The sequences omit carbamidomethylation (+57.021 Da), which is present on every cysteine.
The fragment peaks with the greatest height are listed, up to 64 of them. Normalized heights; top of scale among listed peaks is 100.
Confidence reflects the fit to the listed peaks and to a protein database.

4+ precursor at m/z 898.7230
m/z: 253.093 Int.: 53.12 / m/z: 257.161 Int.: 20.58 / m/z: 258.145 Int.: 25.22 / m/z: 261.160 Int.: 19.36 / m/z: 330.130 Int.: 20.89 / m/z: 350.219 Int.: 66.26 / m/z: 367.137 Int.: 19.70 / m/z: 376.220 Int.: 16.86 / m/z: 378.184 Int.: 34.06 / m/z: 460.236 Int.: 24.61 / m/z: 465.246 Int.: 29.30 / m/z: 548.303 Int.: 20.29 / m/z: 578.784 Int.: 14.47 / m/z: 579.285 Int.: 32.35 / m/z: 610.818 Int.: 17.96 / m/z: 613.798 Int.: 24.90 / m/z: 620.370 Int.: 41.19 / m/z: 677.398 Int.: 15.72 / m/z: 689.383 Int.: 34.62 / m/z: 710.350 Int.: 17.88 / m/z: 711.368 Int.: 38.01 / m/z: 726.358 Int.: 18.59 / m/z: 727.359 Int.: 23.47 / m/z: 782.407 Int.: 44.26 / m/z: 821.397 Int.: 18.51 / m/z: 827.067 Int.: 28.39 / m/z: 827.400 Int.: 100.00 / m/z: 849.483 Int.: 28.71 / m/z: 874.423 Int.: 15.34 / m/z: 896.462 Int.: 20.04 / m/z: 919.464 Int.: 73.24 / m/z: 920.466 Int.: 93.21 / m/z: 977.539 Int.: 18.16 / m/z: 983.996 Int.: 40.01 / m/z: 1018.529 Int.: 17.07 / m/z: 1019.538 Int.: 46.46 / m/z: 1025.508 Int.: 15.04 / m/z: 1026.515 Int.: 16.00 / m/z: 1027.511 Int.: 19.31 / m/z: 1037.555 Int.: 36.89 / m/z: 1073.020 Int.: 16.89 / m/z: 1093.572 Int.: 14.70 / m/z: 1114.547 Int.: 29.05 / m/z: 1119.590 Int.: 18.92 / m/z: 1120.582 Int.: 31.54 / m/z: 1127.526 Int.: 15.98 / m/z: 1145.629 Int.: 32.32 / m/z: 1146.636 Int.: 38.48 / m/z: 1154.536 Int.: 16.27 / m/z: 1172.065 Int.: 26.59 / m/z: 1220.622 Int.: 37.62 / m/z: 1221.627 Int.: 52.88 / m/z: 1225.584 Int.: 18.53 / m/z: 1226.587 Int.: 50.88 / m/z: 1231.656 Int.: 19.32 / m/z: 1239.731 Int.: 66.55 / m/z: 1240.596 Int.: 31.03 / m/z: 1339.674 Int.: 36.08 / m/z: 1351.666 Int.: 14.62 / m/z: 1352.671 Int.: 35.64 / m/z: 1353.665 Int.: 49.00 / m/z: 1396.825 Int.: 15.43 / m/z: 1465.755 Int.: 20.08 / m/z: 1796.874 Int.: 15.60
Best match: FAAEEFKVPSATSAIITNDGIGINPAQTAGNVFLK
Confidence: 60%
Could also be: none
Neutral mass: 3590.863 Da
Labelled peaks: 620.370: y5+, 677.398: y6+, 849.483: y8+, 977.539: y9+, 1145.629: y11+, 1025.508: b20++, 710.350: b14-NH3++, 1146.636: y11+ iso1

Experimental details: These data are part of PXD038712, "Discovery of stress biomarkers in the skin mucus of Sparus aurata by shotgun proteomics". Biological source: Sparus aurata. The sample was digested using trypsin. Spectrometer: Q Exactive.